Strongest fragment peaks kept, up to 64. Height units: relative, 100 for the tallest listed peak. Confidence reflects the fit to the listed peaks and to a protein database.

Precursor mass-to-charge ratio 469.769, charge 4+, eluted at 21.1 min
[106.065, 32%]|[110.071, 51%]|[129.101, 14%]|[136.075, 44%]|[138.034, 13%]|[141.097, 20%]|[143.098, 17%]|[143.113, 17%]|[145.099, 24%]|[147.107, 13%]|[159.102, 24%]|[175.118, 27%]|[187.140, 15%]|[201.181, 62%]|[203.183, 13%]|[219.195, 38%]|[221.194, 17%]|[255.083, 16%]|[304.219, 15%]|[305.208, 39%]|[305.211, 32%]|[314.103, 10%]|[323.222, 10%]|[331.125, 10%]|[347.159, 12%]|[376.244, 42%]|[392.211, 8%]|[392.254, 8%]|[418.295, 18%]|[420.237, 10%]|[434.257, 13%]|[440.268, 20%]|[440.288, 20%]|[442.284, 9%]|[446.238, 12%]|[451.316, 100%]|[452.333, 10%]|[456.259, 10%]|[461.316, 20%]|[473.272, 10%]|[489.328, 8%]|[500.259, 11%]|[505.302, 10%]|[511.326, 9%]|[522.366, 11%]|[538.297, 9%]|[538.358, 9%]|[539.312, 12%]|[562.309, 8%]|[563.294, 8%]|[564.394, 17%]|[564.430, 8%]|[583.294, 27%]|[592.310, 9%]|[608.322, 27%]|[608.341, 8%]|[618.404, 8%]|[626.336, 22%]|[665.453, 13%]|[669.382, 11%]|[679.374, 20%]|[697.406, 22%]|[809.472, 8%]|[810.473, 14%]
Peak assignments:
451.316	y1
564.394	y2
665.453	y3
669.382	y10++
539.312	b2
626.336	b3
810.473	b5
608.341	b3-H2O
679.374	b4-H2O
440.288	a1
511.326	a2
331.125	int TND
136.075	immonium Y
305.211	whole tag
Peptide candidates:
#1 [iTRAQ8plex]-YASALTNDATIK[iTRAQ8plex] - 98%
Formula: C69[13C]14H138N20[15N]2O26; Bonds covered: 6 of 11; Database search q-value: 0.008; Neutral mass: 1875.047 Da; Order taken from the database: Y1-A2, A4-L5, T6-A9

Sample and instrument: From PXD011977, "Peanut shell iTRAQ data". Material from Arachis hypogaea was analysed. Sample details: run type: fraction series; material: shell; extract: high-pH reversed-phase peptide fraction; itraq channels: mixed treatment conditions. Enzymatic digestion was performed using trypsin. Measured on TripleTOF 5600.